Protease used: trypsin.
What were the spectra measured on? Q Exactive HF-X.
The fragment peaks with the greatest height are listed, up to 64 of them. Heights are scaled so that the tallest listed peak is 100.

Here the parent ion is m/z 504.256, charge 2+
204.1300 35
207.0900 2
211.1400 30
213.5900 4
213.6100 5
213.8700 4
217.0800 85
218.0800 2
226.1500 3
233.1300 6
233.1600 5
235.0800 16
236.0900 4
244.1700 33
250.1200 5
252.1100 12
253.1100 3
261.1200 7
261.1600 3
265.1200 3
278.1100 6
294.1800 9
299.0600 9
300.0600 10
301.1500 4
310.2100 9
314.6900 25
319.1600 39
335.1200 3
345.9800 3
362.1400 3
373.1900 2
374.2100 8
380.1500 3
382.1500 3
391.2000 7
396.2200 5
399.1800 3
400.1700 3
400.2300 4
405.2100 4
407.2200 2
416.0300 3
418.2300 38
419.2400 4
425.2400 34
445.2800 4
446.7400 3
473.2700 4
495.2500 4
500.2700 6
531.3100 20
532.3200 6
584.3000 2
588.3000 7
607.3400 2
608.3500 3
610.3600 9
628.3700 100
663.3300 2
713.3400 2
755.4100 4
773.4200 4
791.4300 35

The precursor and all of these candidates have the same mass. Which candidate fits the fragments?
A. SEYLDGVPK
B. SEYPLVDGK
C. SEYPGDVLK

(B)
b and y ions matched to peaks: 7 for A, 9 for B and 7 for C.

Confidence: very strong
Identified fragments:
319.1600: y3
418.2300: y4
531.3100: y5
628.3700: y6
314.6900: y6++
791.4300: y7
396.2200: y7++
217.0800: b2
380.1500: b3
301.1500: y3-H2O
610.3600: y6-H2O
773.4200: y7-H2O
362.1400: b3-H2O
495.2500: precursor-H2O++
310.2100: int(PLV)
374.2100: int(YPL)
425.2400: int(PLVD)